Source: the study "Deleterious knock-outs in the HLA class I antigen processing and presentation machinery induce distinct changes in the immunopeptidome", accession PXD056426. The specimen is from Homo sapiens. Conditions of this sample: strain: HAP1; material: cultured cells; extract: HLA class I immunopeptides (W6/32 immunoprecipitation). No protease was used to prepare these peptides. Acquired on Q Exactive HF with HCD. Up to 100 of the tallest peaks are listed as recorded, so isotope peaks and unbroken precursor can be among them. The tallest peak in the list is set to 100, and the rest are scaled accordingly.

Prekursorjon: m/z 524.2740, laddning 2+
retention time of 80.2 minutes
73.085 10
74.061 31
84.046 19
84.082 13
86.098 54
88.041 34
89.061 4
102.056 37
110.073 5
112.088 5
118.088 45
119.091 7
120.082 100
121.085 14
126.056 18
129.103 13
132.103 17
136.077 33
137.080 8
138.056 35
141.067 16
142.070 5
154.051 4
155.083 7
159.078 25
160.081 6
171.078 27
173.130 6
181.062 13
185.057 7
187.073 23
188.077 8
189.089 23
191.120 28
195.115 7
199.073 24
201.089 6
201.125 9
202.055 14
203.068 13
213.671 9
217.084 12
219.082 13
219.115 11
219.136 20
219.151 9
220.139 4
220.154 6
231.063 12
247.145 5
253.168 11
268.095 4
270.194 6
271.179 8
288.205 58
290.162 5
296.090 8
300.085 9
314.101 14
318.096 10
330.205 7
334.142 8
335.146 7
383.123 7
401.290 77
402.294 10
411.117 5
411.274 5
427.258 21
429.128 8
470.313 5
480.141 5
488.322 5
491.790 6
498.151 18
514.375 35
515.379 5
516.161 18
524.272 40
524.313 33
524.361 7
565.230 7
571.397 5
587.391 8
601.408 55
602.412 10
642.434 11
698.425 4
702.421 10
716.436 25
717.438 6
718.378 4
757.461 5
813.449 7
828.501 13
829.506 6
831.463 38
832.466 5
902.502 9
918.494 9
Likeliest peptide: ESDDSILRL - 99%
PTMs: none | Calculated monoisotopic mass: 1046.5244 Da | Error: +8.6 ppm | Matched intensity: 43% | Bonds covered: 8 of 8 | Protein match: Small ribosomal subunit protein eS21 (RPS21, P63220) | Location: 64-72 | Protein's organism: Homo sapiens
Fragment assignments: 84.05 = E-H2O immonium | 86.10 = L/I immonium | 88.04 = D immonium | 102.06 = a1 | 112.09 = R-NH3 immonium | 132.10 = y1 | 189.09 = a2 | 199.07 = b2-H2O | 217.08 = b2 | 270.19 = y2-H2O | 271.18 = y2-NH3 | 288.21 = y2 | 300.09 = internal SDD-H2O | 314.10 = b3-H2O | 318.10 = internal SDD | 401.29 = y3 | 402.29 = y3 13C | 429.13 = b4-H2O | 470.31 = internal SILR | 514.38 = y4 | 515.38 = y4 13C | 516.16 = b5-H2O | 524.27 = precursor++ | 601.41 = y5 | 602.41 = y5 13C | 698.43 = y6-H2O | 716.44 = y6 | 717.44 = y6 13C | 813.45 = y7-H2O | 831.46 = y7 | 832.47 = y7 13C | 918.49 = y8